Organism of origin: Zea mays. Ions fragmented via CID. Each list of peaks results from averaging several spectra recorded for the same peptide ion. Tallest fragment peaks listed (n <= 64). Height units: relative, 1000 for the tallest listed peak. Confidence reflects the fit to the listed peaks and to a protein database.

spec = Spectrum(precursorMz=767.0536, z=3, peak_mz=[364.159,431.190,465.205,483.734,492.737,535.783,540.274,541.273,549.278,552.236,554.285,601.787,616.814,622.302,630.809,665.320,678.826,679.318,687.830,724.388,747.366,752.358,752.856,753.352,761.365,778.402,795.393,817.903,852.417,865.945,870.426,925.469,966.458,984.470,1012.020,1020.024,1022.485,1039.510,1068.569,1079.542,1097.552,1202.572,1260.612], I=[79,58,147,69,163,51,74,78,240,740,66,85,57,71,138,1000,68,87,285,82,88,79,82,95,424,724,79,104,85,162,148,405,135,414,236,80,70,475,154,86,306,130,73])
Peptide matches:
1. EMGLKPDVNLYNFLISTC[Carbamidomethyl]GK | 99%
PTMs: carbamidomethylation on C18
Elemental formula: C102H163N25O31S2
Monoisotopic mass: 2298.1388 Da
Share of listed intensity explained: 88%
Order not shown by the fragments: E1-M2, G3-L4, K5-V8, C18-K20
What each peak is:
- 364.16: y(3)
- 465.21: y(4)
- 552.24: y(5)
- 665.32: y(6)
- 778.40: y(7)
- 925.47: y(8)
- 1039.51: y(9)
- 1202.57: y(10)
- 601.79: y(10)++
- 1020.02: y(18)++
- 431.19: b(4)
- 870.43: b(8)
- 984.47: b(9)
- 492.74: b(9)++
- 1097.55: b(10)
- 549.28: b(10)++
- 1260.61: b(11)
- 630.81: b(11)++
- 687.83: b(12)++
- 761.37: b(13)++
- 817.90: b(14)++
- 1022.49: y(9)-NH3
- 541.27: b(5)-H2O
- 753.35: b(7)-H2O
- 852.42: b(8)-H2O
- 966.46: b(9)-H2O
- 483.73: b(9)-H2O++
- 1079.54: b(10)-H2O
- 540.27: b(10)-H2O++
- 622.30: b(11)-NH3++
- 678.83: b(12)-H2O++
- 679.32: b(12)-NH3++
- 752.36: b(13)-H2O++
- 752.86: b(13)-NH3++